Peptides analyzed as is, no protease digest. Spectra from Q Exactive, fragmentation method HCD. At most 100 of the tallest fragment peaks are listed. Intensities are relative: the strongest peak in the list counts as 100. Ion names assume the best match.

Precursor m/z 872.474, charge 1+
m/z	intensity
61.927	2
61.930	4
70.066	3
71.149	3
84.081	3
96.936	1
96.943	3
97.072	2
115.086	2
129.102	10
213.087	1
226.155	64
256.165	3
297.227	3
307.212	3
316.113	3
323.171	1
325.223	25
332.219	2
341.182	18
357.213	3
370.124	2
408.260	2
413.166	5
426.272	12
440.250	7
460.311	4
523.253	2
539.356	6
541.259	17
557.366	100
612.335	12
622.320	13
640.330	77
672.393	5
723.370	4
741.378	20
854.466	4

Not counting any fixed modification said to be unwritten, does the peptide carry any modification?
Nope.

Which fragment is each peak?
* 332.22 = y3
* 460.31 = y4
* 557.37 = y5
* 672.39 = y6
* 316.11 = b3
* 413.17 = b4
* 541.26 = b5
* 640.33 = b6
* 741.38 = b7
* 539.36 = y5-H2O
* 523.25 = b5-H2O
* 622.32 = b6-H2O
* 723.37 = b7-H2O
* 612.34 = a6
* 854.47 = parent-H2O
* 213.09 = int. DP
* 226.16 = int. PK
* 325.22 = int. PKV
* 341.18 = int. DPK
* 426.27 = int. PKVT
* 440.25 = int. DPKV
* 70.07 = imm. P
* 84.08 = imm. K-NH3

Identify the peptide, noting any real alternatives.
AEDPKVTL, high